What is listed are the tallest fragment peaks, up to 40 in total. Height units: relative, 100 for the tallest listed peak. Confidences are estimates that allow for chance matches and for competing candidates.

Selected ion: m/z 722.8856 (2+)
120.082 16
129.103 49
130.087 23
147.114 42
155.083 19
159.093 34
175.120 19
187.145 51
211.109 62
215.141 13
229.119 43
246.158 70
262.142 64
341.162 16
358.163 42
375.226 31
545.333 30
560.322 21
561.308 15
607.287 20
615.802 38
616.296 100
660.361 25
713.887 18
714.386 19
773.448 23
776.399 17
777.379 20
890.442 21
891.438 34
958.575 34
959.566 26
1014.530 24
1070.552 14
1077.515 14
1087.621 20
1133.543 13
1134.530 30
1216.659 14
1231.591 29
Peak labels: y1 +K = 147.114; y2 +D = 262.142; y3 +I = 375.226; y5 +GI = 545.333; y6 +D = 660.361; y7 +I = 773.448; y9 +GK = 958.575; y10 +E = 1087.621; y11 +E = 1216.659; b2 +(ac)-SV = 229.119; b3 +E = 358.163; b10 = 1070.552; y1-H2O = 129.103; y1-NH3 = 130.087; b2-H2O = 211.109; p-H2O++ = 713.887; p-H2O++ 13C = 714.386; y9 13C = 959.566
Best candidate: (ac)-SVEEGKIDGIIDK
Confidence: highly likely, 90%
PTMs: acetylation on the N-terminus; Calculated monoisotopic mass: 1443.7457 Da; Precursor mass error: +7.6 ppm; Explained intensity: 48%; Bonds covered: 9 of 12; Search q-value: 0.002; Measured neutral mass: 1443.757 Da

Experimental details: Sample conditions: run type: standard; material: synthetic tryptic peptide pool. Acquired on Orbitrap Fusion ETD with HCD. The sample consists of synthetic peptides.